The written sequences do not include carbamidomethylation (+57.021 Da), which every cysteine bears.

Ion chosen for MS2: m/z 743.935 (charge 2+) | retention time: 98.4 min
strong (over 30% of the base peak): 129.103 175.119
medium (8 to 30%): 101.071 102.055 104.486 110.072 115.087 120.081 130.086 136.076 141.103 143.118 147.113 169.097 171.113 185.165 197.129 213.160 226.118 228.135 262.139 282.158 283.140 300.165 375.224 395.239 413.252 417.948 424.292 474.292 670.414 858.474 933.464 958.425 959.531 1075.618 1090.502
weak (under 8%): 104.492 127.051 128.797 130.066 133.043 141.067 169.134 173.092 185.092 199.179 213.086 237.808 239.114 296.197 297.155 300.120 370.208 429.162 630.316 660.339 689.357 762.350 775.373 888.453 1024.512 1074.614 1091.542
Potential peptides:
* GNKIEFKPVVIDK | 99%
Modified residues: none
Calculated mass: 1485.8555 Da
Matched intensity: 41%
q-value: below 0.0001
Organism: Bordetella bronchiseptica
Neutral mass: 1485.855 Da
Order taken from the database: G1-K3, E5-F6, P8-V9
Labelled peaks:
129.103,y1-H2O
147.113,y1
262.139,y2
283.140,b3-NH3
670.414,y6
130.086,y1-NH3
120.081,immonium F
375.224,y3
300.165,b3
413.252,b4
395.239,b4-H2O
474.292,y4
424.292,KPVV internal
102.055,immonium E
282.158,b3-H2O
296.197,PVV internal
1074.614,y9
689.357,b6

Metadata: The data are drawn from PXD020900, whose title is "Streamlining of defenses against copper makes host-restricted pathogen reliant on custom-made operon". The sample comes from Bordetella bronchiseptica. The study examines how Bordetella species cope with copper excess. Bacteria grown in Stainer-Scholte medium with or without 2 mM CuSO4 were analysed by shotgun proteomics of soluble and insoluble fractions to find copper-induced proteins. Sample details: material: cells; medium: Stainer-Scholte medium. Digestion was done with trypsin. These spectra were measured on Q Exactive.